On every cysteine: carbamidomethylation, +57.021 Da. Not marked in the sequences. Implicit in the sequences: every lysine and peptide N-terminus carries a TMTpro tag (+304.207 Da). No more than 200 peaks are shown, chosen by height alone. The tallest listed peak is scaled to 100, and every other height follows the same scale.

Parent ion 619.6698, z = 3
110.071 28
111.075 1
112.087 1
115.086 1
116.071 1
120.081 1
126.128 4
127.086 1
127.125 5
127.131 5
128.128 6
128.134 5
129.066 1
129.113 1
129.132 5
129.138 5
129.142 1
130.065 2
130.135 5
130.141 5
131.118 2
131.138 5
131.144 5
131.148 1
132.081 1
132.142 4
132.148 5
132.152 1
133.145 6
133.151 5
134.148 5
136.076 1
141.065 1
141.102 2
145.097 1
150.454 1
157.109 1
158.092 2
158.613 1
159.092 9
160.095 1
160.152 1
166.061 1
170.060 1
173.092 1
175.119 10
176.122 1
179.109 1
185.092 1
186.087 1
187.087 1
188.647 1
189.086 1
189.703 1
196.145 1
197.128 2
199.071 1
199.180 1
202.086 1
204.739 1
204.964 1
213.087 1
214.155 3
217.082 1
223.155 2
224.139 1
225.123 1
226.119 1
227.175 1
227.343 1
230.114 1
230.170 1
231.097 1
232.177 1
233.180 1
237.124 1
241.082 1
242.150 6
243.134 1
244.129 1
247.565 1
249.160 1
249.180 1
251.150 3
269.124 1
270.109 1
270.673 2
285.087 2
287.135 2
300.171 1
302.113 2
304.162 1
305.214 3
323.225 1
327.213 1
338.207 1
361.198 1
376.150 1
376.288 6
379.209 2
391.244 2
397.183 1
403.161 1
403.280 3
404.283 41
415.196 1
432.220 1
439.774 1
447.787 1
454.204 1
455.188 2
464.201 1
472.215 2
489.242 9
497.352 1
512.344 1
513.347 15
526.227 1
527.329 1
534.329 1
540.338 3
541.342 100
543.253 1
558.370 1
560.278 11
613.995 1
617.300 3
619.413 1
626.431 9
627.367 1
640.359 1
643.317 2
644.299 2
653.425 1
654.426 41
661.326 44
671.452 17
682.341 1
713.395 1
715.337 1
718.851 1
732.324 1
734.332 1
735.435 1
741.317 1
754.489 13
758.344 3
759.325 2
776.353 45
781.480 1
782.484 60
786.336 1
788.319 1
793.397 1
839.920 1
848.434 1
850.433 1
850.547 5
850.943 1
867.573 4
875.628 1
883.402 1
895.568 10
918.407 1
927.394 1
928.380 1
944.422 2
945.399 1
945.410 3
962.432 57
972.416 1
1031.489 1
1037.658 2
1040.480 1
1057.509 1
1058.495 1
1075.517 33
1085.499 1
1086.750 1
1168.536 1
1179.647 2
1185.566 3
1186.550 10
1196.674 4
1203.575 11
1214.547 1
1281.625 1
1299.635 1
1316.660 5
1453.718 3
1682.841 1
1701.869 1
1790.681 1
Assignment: VHLQLWDTAGQER [99%]
PTMs: only the fixed ones
Chemical formula: C76[13C]7H130N22[15N]2O24
Calculated mass: 1855.9865 Da
Precursor error: +0.6 ppm
Explained intensity: 88%
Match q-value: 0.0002
Organism: Rattus norvegicus
Order not fixed by the main ion series: none
Peak labels: 110.071 is immonium H, 111.075 is immonium H isotope, 112.087 is immonium R-NH3, 126.128 is reporter, 127.125 is reporter, 127.131 is reporter, 128.128 is reporter, 128.134 is reporter, 129.066 is internal AG, 129.113 is immonium R, 129.132 is reporter, 129.138 is reporter, 129.142 is reporter, 130.135 is reporter, 130.141 is reporter, 131.138 is reporter, 131.144 is reporter, 131.148 is reporter, 132.142 is reporter, 132.148 is reporter, 132.152 is reporter, 133.145 is reporter, 133.151 is reporter, 134.148 is reporter, 145.097 is internal TA-CO, 157.109 is y1-H2O, 158.092 is y1-NH3, 159.092 is immonium W, 160.095 is immonium W isotope, 173.092 is internal TA, 175.119 is y1, 176.122 is y1 isotope, 186.087 is internal GQ, 189.086 is internal DT-CO, 199.071 is internal DT-H2O, 214.155 is internal LQ-CO, 217.082 is internal DT, 223.155 is internal HL-CO, 230.114 is internal TAG, 242.150 is internal LQ, 251.150 is internal HL, 287.135 is y2-NH3, 300.171 is internal LW, 302.113 is internal WD, 304.162 is y2, 305.214 is tag ion, 376.288 is a1, 379.209 is internal HLQ, 403.161 is internal WDT, 404.283 is b1, 415.196 is y3-NH3, 432.220 is y3, 439.774 is b5-NH3 2+, 472.215 is y4-NH3, 489.242 is y4, 513.347 is a2, 541.342 is b2, 543.253 is y5-NH3, 560.278 is y5, 613.995 is p-NH3 3+, 626.431 is a3, 640.359 is b8-H2O 2+, 643.317 is y6-H2O, 644.299 is y6-NH3, 654.426 is b3, 661.326 is y6, 713.395 is b10 2+, 718.851 is y12-NH3 2+, 754.489 is a4, 758.344 is y7-H2O, 759.325 is y7-NH3, 776.353 is y7, 782.484 is b4, 867.573 is a5, 895.568 is b5, 944.422 is y8-H2O, 945.410 is y8-NH3, 962.432 is y8, 1057.509 is y9-H2O, 1058.495 is y9-NH3, 1075.517 is y9, 1179.647 is b7-NH3, 1185.566 is y10-H2O, 1186.550 is y10-NH3, 1196.674 is b7, 1203.575 is y10, 1299.635 is y11-NH3, 1316.660 is y11, 1453.718 is y12

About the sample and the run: Biological source: Rattus norvegicus. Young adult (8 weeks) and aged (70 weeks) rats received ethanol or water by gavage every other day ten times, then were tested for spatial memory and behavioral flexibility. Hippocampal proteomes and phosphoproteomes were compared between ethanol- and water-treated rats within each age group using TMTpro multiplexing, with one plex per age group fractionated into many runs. Sample details: material: hippocampus; time: young adult (8 weeks old at start); tmt mix: ethanol gavage and water gavage rats; fraction: 7. Proteins were digested with trypsin. The instrument in this experiment was Q Exactive HF.